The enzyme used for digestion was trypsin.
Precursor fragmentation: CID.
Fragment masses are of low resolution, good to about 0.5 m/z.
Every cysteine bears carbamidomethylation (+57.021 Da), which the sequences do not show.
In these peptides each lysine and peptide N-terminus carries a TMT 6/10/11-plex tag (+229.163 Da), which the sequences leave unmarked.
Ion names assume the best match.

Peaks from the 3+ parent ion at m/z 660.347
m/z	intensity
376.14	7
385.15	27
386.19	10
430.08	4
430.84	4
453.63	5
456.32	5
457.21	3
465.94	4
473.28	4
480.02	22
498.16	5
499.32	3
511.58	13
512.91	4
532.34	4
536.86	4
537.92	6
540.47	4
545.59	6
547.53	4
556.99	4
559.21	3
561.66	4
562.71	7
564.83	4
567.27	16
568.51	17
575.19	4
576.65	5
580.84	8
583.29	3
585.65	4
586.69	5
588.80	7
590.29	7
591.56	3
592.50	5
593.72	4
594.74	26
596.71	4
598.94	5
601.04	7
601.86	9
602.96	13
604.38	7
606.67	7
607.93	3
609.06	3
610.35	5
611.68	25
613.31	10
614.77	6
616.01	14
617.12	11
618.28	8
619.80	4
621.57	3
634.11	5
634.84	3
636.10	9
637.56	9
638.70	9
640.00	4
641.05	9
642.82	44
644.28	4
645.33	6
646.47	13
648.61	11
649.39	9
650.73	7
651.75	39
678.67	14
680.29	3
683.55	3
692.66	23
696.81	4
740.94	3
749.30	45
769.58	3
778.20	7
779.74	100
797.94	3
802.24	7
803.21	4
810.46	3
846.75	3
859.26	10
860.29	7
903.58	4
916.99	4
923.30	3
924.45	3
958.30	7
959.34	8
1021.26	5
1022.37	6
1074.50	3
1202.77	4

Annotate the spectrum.
  385.15 y3
  456.32 b2
  480.02 b7^2 or y4-H2O
  498.16 y4
  511.58 y8^2 or y9-H3PO4^2
  567.27 y5-H3PO4
  616.01 b3
  648.61 b10-H2O^2
  680.29 y6-H3PO4
  692.66 b11-H3PO4^2
  749.30 b12-H3PO4^2
  778.20 y6
  802.24 b5
  803.21 b5 M+1
  859.26 b6
  860.29 b6 M+1
  958.30 b7
  1021.26 y8

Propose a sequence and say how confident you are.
{"ILCGEGVDQLS(ph)LPLR": 0.99}